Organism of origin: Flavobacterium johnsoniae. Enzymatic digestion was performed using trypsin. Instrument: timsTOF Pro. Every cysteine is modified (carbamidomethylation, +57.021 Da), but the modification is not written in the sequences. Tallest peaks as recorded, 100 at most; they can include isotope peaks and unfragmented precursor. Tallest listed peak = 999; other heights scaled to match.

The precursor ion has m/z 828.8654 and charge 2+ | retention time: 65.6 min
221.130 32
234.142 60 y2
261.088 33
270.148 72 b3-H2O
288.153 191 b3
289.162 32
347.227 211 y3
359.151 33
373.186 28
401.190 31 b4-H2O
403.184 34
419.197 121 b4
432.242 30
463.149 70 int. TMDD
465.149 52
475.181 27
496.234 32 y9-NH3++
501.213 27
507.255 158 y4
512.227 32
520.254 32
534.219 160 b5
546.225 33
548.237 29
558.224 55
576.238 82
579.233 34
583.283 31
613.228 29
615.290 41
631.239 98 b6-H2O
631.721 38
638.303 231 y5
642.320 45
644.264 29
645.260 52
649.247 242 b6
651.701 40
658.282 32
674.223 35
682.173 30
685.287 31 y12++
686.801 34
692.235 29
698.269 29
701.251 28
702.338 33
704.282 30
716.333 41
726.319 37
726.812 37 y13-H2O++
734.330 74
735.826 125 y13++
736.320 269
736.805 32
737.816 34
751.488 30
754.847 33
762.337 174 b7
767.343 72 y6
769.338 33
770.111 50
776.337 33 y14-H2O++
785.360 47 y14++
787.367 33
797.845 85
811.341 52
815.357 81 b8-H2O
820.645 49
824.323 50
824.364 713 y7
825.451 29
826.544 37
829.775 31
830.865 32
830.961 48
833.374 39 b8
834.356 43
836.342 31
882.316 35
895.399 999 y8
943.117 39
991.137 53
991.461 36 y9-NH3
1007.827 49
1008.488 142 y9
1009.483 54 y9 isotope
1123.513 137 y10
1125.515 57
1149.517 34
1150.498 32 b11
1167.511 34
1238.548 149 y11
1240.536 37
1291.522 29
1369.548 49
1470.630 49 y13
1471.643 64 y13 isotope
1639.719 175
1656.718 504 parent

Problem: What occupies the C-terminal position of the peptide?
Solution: K (lysine).

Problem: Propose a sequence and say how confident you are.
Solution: SVTMDDIAGEMCISK
Est. probability: 99%
Lower-ranked matches: none

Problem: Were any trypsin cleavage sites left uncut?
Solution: No missed sites.

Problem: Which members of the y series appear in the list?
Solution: y2, y3, y4, y5, y6, y7, y8, y9, y10, y11, y12, y13 and y14.

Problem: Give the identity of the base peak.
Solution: The peak at m/z 895.399 comes from y8, that is, the last 8 residues (AGEMCISK), charge 1+.

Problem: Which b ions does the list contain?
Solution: b3, b4, b5, b6, b7, b8 and b11.